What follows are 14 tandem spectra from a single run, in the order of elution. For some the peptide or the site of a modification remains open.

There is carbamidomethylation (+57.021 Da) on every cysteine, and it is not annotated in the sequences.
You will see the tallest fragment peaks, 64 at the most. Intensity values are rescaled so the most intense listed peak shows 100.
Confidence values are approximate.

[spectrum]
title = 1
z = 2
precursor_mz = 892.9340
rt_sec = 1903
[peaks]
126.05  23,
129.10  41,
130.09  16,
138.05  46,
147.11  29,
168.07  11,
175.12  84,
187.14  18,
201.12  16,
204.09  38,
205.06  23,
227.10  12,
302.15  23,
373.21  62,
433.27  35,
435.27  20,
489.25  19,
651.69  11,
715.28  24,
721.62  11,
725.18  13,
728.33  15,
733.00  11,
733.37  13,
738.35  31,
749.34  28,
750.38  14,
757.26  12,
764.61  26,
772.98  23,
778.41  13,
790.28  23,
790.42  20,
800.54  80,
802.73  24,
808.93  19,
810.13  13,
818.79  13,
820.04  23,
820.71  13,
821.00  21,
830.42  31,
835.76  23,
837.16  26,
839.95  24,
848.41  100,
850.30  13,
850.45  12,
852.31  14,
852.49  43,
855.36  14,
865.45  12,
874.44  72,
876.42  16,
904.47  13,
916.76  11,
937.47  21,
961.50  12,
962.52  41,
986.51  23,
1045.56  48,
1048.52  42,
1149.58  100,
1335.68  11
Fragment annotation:
- 147.11: y1
- 373.21: y3
- 904.47: y9
- 961.50: y10
- 1048.52: y11
- 1149.58: y12
- 1335.68: y14
- 302.15: b3
- 129.10: y1-H2O
- 130.09: y1-NH3
Call: MLGM[+15.9949]SVTSGAGSTSKPEK with an M+1 precursor - 85%; or other - 15%
Formula: C72H126N20O28S2

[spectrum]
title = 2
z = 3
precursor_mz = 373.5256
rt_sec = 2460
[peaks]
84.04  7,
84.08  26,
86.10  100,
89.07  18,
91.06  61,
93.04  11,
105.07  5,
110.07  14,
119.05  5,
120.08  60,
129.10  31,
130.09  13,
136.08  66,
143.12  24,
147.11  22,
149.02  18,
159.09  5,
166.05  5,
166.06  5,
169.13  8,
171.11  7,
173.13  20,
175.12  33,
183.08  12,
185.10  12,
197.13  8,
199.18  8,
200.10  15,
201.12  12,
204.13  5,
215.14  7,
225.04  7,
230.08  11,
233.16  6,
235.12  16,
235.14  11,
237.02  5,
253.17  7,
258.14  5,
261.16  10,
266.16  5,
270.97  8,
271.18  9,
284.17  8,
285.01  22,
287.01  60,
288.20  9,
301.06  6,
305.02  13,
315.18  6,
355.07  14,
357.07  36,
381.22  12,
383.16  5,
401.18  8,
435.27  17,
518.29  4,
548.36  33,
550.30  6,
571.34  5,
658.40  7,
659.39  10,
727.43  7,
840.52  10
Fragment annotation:
- 147.11: y1
- 284.17: y2
- 381.22: y3
- 129.10: y1-H2O
- 130.09: y1-NH3
- 266.16: y2-H2O
- 235.14: a2
- 84.08: imm K-NH3
- 110.07: imm H
- 120.08: imm F
- 136.08: imm Y
Call: YVNN[+0.9840]VFPHK - 20%; or YVN[+0.9840]NVFPHK - 20%; or other - 60%
Localization is not certain.

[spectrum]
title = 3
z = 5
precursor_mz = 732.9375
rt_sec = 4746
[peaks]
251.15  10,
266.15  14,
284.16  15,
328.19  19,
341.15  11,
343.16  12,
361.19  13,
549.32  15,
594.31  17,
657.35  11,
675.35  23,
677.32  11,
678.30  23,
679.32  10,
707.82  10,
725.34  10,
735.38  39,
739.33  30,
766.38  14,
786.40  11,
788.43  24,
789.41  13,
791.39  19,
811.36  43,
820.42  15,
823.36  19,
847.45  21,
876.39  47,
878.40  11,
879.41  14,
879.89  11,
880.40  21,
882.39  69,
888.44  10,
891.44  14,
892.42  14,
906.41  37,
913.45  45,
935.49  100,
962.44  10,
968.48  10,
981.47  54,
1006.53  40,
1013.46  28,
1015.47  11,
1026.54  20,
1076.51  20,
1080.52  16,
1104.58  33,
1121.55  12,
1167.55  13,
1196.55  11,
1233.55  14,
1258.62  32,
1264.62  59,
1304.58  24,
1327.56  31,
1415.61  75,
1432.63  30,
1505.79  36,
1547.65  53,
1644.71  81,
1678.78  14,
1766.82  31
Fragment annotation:
- 675.35: y6
- 788.43: y7
- 935.49: y8
- 1006.53: y9
- 1121.55: y10
- 1258.62: y11
- 1678.78: y15
- 962.44: b9
- 1196.55: b11
- 879.41: b16^2
- 1327.56: b24^2
Call: TTDKDLSNSPHVFEGEHSAAYDHDAFLGRDEAK with an M+1 precursor - 80%; or TTDKDLSN[+0.9840]SPHVFEGEHSAAYDHDAFLGRDEAK - 5%
A deamidated peptide is hard to tell from a heavier isotope of the unmodified one.

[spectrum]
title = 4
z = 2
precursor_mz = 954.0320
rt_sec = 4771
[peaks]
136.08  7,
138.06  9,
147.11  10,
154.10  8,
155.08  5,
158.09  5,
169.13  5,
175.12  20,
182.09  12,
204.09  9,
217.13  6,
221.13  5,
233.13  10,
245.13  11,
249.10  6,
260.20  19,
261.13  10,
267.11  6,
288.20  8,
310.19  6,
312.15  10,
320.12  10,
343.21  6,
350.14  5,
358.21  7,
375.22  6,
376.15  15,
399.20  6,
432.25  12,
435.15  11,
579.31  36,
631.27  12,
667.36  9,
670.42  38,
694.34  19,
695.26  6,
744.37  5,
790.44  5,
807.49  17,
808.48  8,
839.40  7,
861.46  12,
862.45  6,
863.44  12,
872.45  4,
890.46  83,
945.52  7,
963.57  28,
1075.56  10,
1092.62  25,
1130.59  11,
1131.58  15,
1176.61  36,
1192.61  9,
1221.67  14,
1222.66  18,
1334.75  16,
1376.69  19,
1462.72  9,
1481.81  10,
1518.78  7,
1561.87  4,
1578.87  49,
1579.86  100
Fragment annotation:
- 175.12: y1
- 670.42: y6
- 807.49: y7
- 963.57: y9
- 1092.62: y10
- 1221.67: y11
- 1334.75: y12
- 1481.81: y13
- 1578.87: y14
- 667.36: b12^2
- 158.09: y1-NH3
- 182.09: b2-H2O
- 310.19: b3-H2O
- 358.21: int. PFL
- 1579.86: y14 isotope
Call: QAKPFLEEGVHPSVIVR with an M+1 precursor - 99%
Formula: C87H140N24O24

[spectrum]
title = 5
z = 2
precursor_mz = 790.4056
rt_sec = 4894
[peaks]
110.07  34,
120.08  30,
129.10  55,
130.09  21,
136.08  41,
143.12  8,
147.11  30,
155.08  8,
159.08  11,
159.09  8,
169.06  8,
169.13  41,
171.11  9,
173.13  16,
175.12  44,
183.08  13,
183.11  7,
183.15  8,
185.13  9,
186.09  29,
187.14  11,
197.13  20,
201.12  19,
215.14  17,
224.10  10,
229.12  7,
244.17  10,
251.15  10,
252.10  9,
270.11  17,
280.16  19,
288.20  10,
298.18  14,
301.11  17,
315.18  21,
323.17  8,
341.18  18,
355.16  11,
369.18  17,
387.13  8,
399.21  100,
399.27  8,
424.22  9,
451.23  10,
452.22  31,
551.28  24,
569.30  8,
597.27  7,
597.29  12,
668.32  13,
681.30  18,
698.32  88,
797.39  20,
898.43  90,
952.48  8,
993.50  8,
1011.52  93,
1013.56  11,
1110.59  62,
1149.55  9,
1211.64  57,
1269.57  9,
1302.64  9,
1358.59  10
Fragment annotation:
- 175.12: y1
- 399.21: y3
- 698.32: y6
- 797.39: y7
- 898.43: y8
- 1011.52: y9
- 1110.59: y10
- 1211.64: y11
- 270.11: b3
- 369.18: b4
- 569.30: b6
- 681.30: y6-NH3
- 993.50: y9-H2O
- 252.10: b3-H2O
- 452.22: b5-H2O
- 551.28: b6-H2O
- 341.18: a4
- 155.08: int. GP
- 169.13: int. PV-CO
- 173.13: int. VT-CO
- 183.11: int. VT-H2O
- 187.14: int. IT-CO
- 197.13: int. PV
- 201.12: int. VT
- 215.14: int. IT
- 280.16: int. PVT-H2O
- 298.18: int. PVT
- 110.07: imm H
Call: N[+0.9840]GPVTVITVPSDHSR - 98%
Formula: C67H110N20O24

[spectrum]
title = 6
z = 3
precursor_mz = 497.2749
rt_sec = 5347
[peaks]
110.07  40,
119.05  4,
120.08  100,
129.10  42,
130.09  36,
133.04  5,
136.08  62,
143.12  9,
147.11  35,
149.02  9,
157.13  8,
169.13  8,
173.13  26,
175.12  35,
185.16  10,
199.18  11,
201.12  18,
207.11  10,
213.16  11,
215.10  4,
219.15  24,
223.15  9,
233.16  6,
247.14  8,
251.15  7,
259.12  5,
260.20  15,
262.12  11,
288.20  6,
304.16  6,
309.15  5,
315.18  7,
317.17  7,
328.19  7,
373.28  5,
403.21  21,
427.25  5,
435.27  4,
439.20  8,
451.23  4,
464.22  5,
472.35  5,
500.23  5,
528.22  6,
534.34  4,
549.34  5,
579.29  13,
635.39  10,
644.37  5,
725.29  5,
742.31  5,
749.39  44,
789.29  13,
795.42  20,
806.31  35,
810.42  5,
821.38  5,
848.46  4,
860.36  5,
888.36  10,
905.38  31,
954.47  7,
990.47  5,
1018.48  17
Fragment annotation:
- 147.11: y1
- 260.20: y2
- 373.28: y3
- 472.35: y4
- 528.22: b4
- 806.31: b6
- 905.38: b7
- 129.10: y1-H2O
- 130.09: y1-NH3
- 464.22: b4-CH4SO
- 742.31: b6-CH4SO
- 789.29: b6-NH3
- 888.36: b7-NH3
- 954.47: b8-CH4SO
- 500.23: a4
- 328.19: int. DVL
- 427.25: int. DVLV
- 110.07: imm H
- 136.08: imm Y
Call: KM[+15.9949]N[+0.9840]HYDVLVLIK - 95%
Formula: C68H112N16O19S

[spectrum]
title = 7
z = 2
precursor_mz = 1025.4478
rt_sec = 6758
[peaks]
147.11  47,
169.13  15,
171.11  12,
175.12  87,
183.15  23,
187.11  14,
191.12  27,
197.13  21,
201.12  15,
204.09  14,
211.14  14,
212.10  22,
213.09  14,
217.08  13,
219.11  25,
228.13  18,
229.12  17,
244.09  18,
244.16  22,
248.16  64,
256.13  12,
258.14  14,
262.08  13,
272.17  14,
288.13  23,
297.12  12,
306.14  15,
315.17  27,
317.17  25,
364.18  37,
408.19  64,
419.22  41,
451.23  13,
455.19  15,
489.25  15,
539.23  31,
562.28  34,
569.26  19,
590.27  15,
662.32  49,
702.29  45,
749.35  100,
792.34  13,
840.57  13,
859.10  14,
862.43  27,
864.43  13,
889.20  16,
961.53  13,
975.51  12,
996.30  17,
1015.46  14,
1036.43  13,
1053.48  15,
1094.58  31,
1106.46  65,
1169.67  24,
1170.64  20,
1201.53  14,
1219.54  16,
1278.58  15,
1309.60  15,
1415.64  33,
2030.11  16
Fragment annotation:
- 147.11: y1
- 248.16: y2
- 408.19: y3
- 539.23: y4
- 702.29: y5
- 219.11: b2
- 306.14: b3
- 590.27: b5
- 1219.54: b11
- 288.13: b3-H2O
- 1201.53: b11-H2O
- 191.12: a2
- 562.28: a5
Call: AFSFHSDENALQYMCTK with an M+1 precursor - 95%
Formula: C89H129N23O29S2

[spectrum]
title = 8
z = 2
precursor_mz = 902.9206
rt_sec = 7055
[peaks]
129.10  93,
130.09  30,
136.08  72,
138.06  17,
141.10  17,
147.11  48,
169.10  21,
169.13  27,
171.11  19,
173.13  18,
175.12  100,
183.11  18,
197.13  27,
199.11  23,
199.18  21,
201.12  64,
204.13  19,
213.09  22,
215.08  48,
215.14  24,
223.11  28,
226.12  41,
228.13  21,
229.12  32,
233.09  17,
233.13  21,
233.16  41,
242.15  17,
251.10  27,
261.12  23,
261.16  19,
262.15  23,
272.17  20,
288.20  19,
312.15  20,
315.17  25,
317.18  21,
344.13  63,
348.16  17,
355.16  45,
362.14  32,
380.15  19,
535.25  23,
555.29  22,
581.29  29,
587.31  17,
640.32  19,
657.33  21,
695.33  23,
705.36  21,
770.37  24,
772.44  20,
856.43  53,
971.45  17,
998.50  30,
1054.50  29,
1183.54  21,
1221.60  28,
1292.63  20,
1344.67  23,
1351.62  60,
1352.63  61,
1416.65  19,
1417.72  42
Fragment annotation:
- 175.12: y1
- 262.15: y2
- 657.33: y5
- 856.43: y7
- 971.45: y8
- 261.16: b2
- 1054.50: y9-CH4SO
- 1183.54: y10-CH4SO
- 1351.62: y12-CH4SO
- 233.16: a2
- 1352.63: y12-CH4SO isotope
Call: FLQPAEM[+15.9949]DQATFFSR with an M+1 precursor - 65%; or FLQP[+15.9949]AEMDQATFFSR with an M+1 precursor - 5%; or other - 30%
Localization is not certain.

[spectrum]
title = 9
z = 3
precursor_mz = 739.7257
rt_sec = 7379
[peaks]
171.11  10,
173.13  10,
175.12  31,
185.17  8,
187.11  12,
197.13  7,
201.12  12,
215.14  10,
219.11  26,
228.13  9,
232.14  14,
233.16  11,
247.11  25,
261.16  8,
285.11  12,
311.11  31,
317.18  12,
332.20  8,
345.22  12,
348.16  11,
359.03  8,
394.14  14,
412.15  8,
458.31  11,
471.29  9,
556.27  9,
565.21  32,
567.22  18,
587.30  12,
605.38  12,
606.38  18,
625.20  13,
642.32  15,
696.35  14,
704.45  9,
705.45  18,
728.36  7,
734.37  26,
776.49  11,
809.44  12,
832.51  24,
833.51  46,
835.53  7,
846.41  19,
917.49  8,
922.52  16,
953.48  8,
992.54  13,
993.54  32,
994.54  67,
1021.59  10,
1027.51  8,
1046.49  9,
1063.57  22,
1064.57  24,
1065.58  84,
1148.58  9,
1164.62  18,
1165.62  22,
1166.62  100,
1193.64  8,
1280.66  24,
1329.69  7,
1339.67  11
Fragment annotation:
- 587.30: b6
- 734.37: b7
- 556.27: b10^2
- 187.11: y4-NH3^2
Call: HAHGALFVYDVTSVQSLSGVK with an M+2 precursor - 35%; or TIQPM[+15.9949]SQPEKVLTGRVNFR - 5%; or other - 60%
The fragments do not clearly separate these candidates.

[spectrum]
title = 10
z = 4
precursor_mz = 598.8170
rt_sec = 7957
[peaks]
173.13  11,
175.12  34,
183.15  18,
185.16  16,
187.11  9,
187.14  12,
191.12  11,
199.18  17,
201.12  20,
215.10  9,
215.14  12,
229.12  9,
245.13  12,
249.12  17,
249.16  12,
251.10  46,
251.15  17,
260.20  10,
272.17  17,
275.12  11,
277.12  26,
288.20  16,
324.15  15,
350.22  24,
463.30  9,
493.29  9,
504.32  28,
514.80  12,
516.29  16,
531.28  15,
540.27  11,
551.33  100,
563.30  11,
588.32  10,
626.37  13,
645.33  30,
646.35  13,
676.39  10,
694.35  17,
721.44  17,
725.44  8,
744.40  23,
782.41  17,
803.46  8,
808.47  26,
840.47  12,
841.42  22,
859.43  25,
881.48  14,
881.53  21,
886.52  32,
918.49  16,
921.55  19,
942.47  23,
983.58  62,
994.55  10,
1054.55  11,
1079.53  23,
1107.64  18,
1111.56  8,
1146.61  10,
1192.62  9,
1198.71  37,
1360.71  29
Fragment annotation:
- 175.12: y1
- 288.20: y2
- 588.32: y5
- 782.41: y7
- 881.48: y8
- 994.55: y9
- 1107.64: y10
Call: AAESPISTYAGHVLIVGHGGWIR with an M+1 precursor - 90%
Formula: C109H167N31O30

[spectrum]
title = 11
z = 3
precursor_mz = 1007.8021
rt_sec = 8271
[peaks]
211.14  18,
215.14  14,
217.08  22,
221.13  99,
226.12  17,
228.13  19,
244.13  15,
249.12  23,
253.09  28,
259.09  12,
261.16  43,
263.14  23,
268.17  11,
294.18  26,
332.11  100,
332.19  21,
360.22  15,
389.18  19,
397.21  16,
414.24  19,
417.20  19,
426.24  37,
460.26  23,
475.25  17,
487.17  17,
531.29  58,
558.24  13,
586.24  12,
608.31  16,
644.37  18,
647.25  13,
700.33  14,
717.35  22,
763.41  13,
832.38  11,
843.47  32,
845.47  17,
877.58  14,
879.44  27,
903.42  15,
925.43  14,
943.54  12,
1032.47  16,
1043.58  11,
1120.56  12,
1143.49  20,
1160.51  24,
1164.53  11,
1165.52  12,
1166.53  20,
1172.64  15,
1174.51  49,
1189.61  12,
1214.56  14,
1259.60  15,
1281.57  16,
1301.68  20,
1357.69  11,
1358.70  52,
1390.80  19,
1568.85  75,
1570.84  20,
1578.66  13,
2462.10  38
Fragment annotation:
- 261.16: y2
- 360.22: y3
- 475.25: y4
- 717.35: y6
- 832.38: y7
- 903.42: y8
- 1032.47: y9
- 1160.51: y10
- 1259.60: y11
- 1174.51: y20^2
- 2462.10: y21
- 249.12: b2
- 244.13: y2-NH3
- 700.33: y6-NH3
- 1143.49: y10-NH3
- 1165.52: y20-H2O^2
- 221.13: a2
- 426.24: int. PTIN
Call: TFPTINPTTEEVICHVQEADQNDVNK, carrying a sodium ion in place of a proton (+21.982 Da) at an undetermined site - 40%; or other - 60%

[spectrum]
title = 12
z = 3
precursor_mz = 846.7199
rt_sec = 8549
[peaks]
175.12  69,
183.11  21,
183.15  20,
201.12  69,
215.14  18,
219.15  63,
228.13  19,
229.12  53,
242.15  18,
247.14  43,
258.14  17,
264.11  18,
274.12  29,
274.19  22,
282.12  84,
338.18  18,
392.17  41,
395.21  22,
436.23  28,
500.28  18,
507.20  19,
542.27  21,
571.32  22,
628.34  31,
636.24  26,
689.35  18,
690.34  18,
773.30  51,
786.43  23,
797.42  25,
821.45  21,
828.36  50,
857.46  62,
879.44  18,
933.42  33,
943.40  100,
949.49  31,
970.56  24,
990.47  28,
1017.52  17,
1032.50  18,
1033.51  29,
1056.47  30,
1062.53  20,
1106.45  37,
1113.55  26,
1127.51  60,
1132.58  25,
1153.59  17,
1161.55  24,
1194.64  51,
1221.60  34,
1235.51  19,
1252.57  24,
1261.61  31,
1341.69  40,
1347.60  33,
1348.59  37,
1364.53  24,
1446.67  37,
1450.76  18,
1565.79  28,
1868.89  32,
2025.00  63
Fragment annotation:
- 175.12: y1
- 392.17: y3
- 507.20: y4
- 636.24: y5
- 773.30: y6
- 943.40: y8
- 1106.45: y9
- 1235.51: y10
- 1364.53: y11
- 282.12: b3
- 395.21: b4
- 542.27: b5
- 689.35: b6
- 990.47: b9
- 264.11: b3-H2O
Call: SGHIFFVSDLAEEYGIHEDCGR - 75%; or other - 25%

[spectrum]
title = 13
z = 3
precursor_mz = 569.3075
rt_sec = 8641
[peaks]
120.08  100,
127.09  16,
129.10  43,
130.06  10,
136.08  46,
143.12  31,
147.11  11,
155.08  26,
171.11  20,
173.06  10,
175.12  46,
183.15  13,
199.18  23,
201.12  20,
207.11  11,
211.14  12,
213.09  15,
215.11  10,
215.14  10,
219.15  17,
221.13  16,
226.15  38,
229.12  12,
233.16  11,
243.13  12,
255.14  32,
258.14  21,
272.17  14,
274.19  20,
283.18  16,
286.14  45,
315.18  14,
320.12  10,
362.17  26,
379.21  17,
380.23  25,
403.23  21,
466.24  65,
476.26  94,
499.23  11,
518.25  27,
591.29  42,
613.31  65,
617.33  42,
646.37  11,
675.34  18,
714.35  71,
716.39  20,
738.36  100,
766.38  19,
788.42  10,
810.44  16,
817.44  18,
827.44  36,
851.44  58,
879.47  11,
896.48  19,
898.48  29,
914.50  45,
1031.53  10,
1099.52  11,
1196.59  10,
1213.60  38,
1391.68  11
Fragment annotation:
- 175.12: y1
- 379.21: y3
- 466.24: y4
- 613.31: y5
- 714.35: y6
- 827.44: y7
- 898.48: y8
- 1213.60: y10
- 211.14: b2
- 879.47: b8
- 215.11: y2-NH3
- 1099.52: y9-NH3
- 183.15: a2
- 283.18: int. GPK
- 380.23: int. PGPK
- 120.08: imm F
Call: IPGPKPW[+31.9898]ALTFSFGR - 90%
Formula: C82H120N20O20

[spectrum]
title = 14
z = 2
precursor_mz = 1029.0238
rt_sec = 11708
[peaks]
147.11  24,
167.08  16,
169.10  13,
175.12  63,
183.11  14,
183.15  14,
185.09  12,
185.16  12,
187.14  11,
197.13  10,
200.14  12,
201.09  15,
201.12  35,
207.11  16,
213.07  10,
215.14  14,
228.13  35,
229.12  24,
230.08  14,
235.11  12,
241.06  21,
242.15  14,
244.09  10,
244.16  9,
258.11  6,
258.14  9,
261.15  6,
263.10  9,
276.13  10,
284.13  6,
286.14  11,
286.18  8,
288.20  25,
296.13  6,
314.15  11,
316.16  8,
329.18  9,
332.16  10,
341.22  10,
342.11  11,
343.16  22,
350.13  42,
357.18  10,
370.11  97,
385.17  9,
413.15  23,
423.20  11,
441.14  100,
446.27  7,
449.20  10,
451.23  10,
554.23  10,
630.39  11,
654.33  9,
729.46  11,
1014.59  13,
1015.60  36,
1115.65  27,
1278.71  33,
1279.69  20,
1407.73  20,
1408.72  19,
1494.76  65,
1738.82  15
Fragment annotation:
- 175.12: y1
- 288.20: y2
- 446.27: y4
- 630.39: y6
- 729.46: y7
- 1014.59: y10
- 1115.65: y11
- 1278.71: y12
- 1407.73: y13
- 1494.76: y14
- 449.20: b4
- 169.10: b2-H2O
- 316.16: b3-H2O
- 242.15: int. ALG
- 286.14: int. GEV
- 341.22: int. VALG
- 350.13: int. SFD
- 1015.60: y10 isotope
Call: VSFDLSEYTGEVVALGTLR with an M+1 precursor - 90%
Formula: C92H146N22O31

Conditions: The analysed material came from Schistosoma mansoni. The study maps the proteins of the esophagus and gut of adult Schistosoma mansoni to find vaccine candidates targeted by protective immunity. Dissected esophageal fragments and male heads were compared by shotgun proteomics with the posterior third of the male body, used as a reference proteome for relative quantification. Conditions of this sample: material: male posterior third (back end); time: adult, 45 days after mouse infection; sex: male. The proteins had been digested by trypsin.